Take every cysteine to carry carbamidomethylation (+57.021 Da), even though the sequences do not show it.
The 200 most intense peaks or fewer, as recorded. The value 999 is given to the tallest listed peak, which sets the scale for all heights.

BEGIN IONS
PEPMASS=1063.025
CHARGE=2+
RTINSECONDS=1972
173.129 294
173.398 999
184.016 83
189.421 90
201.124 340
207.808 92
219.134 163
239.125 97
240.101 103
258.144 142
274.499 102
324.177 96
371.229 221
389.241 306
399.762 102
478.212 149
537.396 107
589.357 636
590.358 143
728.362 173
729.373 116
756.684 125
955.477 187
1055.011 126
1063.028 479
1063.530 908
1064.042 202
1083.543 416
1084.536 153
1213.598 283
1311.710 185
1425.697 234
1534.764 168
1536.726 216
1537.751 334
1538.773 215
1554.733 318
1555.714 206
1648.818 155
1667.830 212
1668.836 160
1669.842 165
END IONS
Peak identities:
478.21 → y4
728.36 → y6
955.48 → y9
1083.54 → y11
1425.70 → y14
1554.73 → y15
1667.83 → y16
201.12 → b2
1534.76 → b15
1536.73 → y15-H2O
173.13 → a2
1063.03 → parent++
1063.53 → parent++ isotope
1668.84 → y16 isotope
1669.84 → y16 2nd isotope
Sequence: TVEQLEDNLGAGGLHLSKDE [90%]
Mods: none | Chemical formula: C89H145N25O35 | Explained intensity: 44% | Bonds covered: 9 of 19 | Precursor neutral mass: 2124.035 Da

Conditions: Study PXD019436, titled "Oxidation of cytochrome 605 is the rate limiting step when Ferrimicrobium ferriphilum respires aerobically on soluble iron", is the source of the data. Species sampled: Ferrimicrobium acidiphilum DSM 19497. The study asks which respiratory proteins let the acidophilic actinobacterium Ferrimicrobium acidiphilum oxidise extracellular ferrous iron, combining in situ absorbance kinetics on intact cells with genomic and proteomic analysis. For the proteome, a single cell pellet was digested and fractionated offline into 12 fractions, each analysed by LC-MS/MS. Sample conditions: run type: fraction series; strain: DSM 19497; material: cells; fraction: basic reverse phase fraction 06. Digest: trypsin. Run on Orbitrap Fusion, fragmented with HCD.